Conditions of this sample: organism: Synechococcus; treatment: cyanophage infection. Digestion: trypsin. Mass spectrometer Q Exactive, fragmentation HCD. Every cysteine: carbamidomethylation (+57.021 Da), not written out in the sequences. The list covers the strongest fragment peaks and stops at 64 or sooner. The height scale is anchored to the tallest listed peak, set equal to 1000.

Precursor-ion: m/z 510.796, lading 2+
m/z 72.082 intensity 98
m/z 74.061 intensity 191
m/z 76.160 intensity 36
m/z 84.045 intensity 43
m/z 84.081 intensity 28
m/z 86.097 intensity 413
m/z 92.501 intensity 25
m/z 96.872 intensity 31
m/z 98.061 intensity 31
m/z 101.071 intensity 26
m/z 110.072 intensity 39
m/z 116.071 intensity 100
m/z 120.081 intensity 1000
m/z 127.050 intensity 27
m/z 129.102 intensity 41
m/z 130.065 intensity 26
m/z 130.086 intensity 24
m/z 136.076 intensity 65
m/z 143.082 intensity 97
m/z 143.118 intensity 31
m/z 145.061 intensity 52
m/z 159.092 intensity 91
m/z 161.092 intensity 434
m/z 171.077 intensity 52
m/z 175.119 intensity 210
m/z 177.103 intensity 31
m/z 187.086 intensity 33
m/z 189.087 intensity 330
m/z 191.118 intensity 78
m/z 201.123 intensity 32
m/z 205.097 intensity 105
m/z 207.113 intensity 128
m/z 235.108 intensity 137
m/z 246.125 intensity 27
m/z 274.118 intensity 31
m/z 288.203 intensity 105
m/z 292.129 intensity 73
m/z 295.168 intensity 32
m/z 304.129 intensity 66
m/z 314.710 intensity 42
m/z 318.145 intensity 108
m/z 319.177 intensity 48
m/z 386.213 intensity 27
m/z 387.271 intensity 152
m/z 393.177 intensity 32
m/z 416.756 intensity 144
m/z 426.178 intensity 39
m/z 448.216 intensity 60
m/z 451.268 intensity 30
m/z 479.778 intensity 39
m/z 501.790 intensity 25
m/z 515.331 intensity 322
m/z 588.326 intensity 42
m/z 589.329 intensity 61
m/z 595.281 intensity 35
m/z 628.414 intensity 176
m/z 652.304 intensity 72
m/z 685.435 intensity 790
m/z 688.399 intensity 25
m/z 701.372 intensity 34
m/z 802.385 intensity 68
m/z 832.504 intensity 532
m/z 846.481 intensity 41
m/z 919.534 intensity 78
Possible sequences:
1) TSFGLQVLR [0.99]
Share of listed intensity explained: 78%; Cleavages seen: 8 of 8; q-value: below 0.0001; Order taken from the database: none
Annotation: 72.08: immonium V | 74.06: a1 | 84.05: immonium Q-NH3 | 86.10: immonium L/I | 101.07: immonium Q | 120.08: immonium F | 161.09: a2 | 171.08: b2-H2O | 175.12: y1 | 177.10: internal FG-CO | 189.09: b2 | 205.10: internal FG | 207.11: internal SF-CO | 235.11: internal SF | 274.12: internal SFG-H2O | 288.20: y2 | 292.13: internal SFG | 314.71: y5²⁺ | 318.15: b3-H2O | 387.27: y3 | 393.18: b4 | 416.76: y7²⁺ | 451.27: y8-H2O²⁺ | 501.79: precursor-H2O²⁺ | 515.33: y4 | 628.41: y5 | 685.44: y6 | 832.50: y7 | 919.53: y8